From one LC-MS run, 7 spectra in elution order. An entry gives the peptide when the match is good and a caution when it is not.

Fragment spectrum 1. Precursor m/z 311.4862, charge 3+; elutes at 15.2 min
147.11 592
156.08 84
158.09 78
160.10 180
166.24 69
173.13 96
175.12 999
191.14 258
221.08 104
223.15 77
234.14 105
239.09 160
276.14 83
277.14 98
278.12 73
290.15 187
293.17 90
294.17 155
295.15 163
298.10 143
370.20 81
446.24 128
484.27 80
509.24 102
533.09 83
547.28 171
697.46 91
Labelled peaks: -
Peptide candidates: none found

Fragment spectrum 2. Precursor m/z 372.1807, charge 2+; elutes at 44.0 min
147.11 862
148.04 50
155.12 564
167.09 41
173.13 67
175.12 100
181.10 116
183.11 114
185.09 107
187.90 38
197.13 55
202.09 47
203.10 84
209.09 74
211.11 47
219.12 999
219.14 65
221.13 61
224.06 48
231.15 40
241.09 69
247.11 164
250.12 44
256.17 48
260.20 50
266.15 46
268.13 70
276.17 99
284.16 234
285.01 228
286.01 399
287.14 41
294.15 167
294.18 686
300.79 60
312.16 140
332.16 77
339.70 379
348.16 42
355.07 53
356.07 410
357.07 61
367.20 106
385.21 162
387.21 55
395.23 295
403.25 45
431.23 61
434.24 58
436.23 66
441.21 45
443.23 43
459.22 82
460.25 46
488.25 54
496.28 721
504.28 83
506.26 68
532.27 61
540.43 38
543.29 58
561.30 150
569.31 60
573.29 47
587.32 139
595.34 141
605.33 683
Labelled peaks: -
Peptide candidates: unidentified

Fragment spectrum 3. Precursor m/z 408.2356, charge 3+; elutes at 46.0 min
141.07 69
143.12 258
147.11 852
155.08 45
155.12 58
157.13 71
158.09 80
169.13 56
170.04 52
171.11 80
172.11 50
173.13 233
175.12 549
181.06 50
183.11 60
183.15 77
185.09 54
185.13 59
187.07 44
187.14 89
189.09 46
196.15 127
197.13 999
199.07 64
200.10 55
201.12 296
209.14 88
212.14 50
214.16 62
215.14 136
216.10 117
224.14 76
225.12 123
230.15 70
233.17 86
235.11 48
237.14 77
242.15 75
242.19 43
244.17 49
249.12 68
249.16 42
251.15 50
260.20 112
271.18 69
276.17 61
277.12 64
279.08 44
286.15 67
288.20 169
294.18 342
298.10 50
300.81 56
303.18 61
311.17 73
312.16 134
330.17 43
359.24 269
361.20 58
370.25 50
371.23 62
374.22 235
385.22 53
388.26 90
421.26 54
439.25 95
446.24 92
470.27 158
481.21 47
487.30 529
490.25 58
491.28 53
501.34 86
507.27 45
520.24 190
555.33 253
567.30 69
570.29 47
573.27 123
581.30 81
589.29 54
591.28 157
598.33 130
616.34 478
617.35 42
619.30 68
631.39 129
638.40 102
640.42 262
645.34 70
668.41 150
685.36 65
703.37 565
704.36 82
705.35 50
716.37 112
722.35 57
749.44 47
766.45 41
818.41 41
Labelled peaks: y1 147.11, y2 260.20, y3 388.26, y4 501.34, y5 638.40, y6 766.45, y8²⁺ 491.28, b2 242.15, b6 722.35, y2-H2O 242.19, y3-H2O 370.25, y3-NH3 371.23, y6-NH3 749.44, y7-NH3²⁺ 439.25, b2-H2O 224.14, b2-NH3 225.12, b3-H2O 311.17, b3-NH3 312.16, b5-H2O 567.30, b6-H2O 704.36, b7-NH3 818.41, a2 214.16
Peptide candidates:
- QLSQQHIQIK (98%)
Error: +1.6 ppm
Intensity explained: 19%
Order not shown by the fragments: Q1-L2, S3-Q4

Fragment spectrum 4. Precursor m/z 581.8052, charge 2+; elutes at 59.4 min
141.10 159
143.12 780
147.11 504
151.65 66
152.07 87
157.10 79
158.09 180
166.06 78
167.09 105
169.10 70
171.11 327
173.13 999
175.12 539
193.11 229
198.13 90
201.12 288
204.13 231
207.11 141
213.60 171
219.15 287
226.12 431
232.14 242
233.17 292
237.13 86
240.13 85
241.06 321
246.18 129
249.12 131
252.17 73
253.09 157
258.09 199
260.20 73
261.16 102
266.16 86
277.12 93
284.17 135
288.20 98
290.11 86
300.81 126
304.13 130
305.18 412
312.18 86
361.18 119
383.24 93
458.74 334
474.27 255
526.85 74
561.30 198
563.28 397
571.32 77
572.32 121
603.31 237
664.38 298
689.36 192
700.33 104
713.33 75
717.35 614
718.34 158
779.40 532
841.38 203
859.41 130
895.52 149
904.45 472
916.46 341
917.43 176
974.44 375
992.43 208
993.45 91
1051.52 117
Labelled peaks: -
Peptide candidates: unidentified

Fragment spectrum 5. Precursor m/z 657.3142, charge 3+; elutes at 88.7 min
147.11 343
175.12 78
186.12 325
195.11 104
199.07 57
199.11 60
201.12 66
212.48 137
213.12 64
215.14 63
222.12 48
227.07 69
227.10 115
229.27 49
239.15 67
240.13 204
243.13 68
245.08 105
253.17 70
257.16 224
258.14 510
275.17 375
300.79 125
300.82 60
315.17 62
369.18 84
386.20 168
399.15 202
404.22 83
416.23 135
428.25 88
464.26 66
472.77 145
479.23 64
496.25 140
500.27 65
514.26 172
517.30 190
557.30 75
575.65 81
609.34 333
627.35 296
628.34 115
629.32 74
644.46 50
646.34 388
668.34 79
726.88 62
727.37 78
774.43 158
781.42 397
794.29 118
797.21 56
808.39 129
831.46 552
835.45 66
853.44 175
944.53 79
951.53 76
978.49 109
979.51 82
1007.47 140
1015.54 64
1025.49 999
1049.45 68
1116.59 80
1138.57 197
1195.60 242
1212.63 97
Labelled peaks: -
Peptide candidates: unknown
Part of the spectrum fits: EDLRLPEGDLGKEIEQK (3+, m/z 657.01): y1 147.11, b2 245.08, y2 275.17, y3 404.22, b4 514.26, y4 517.30, b5 627.35, y5 646.34, y6 774.43, y7 831.46, b7 853.44, b9 1025.49, y10 1116.59, b10 1138.57, b11 1195.60

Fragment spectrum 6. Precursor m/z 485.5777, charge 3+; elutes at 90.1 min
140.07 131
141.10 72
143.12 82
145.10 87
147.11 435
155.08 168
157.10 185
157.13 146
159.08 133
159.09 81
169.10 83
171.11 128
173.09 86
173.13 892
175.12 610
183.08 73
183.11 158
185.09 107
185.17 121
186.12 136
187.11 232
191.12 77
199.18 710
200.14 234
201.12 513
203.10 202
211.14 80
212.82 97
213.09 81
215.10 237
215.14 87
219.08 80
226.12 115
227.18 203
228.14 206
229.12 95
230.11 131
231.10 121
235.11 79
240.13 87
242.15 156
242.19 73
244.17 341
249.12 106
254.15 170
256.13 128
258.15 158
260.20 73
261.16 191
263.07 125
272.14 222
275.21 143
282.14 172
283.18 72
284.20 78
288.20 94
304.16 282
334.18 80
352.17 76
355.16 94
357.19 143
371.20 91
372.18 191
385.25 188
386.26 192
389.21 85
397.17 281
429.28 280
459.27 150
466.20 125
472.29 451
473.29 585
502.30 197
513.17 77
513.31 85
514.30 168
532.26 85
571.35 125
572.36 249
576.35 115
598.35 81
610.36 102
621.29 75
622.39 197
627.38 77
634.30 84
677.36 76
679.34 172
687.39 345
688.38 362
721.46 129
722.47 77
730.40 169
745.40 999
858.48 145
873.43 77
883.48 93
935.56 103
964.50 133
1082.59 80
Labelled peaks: -
Peptide candidates: none found
Part of the spectrum fits: LLGWIQNK (2+, m/z 486.29): y1 147.11, b2 227.18, y2 261.16, b3 284.20, y3 389.21, y4 502.30, y5 688.38, y6 745.40, y7 858.48

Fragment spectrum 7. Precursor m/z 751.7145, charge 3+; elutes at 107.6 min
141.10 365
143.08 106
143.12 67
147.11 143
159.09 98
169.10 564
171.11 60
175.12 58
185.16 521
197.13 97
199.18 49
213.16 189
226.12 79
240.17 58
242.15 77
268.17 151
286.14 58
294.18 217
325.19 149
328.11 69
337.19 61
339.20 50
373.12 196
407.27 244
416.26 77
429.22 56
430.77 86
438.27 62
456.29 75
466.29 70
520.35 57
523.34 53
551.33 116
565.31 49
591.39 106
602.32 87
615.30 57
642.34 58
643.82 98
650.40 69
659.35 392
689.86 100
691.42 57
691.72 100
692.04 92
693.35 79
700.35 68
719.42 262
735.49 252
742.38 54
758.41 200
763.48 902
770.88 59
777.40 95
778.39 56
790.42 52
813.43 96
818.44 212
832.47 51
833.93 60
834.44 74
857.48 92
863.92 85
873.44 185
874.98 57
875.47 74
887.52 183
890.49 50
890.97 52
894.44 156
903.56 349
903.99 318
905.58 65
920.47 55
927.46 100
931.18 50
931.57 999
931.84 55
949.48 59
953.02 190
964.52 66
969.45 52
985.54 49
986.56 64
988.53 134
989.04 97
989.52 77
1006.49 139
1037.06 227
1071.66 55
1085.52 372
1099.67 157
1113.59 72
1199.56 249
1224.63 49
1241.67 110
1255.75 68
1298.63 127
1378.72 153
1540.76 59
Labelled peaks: -
Peptide candidates: unassigned
Part of the spectrum fits: LVSRPPLPAPAVGIGTVHQQQHEAILFK (4+, m/z 751.68): y1 147.11, b2 213.16, y2 294.18, y3 407.27, b4 456.29, y4 520.35, y5 591.39, b6 650.40, b7 763.48, b9 931.57, y8 985.54, b11 1099.67, y10 1241.67, b13 1255.75, y11 1378.72

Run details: Sample: Rattus norvegicus. Sample conditions: strain: Sprague-Dawley; material: liver; treatment: none (standard diet alone); dose: 0 mg/kg body weight; medium: standard diet; time: 12 weeks. The sample was digested using trypsin. Acquisition: HCD on Q Exactive.